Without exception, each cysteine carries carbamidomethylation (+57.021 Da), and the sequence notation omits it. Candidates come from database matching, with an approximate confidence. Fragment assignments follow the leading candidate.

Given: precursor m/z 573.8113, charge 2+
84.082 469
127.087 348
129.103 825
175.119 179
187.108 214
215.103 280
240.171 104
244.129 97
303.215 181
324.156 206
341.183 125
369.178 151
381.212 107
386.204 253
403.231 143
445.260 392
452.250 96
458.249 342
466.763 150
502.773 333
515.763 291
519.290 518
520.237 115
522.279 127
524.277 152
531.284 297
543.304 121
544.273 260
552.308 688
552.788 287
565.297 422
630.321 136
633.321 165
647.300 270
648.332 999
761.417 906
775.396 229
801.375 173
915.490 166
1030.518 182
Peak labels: 84.082 is imm K-NH3 | 129.103 is y1-H2O | 187.108 is a2 | 215.103 is b2 | 303.215 is y2 | 369.178 is b3-NH3 | 381.212 is y6++ | 386.204 is b3 | 458.249 is y7-NH3++ | 466.763 is y7++ | 515.763 is y8-NH3++ | 519.290 is y4 | 524.277 is y8++ | 565.297 is p-NH3++ | 630.321 is y5-H2O | 648.332 is y5 | 761.417 is y6 | 915.490 is y7-NH3 | 1030.518 is y8-NH3
Assignment: VDK[+43.0058]LESERK, highly likely
Modifications: carbamylation on K3
Calculated mass: 1145.6041 Da
Protein's organism: Candidatus Nitrospira
Neutral mass: 1145.608 Da

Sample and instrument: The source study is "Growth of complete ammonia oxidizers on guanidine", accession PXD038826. Sample organism: Candidatus Nitrospira inopinata. Enzymatic digestion was performed using trypsin. Recorded with HCD fragmentation (instrument: Q Exactive HF).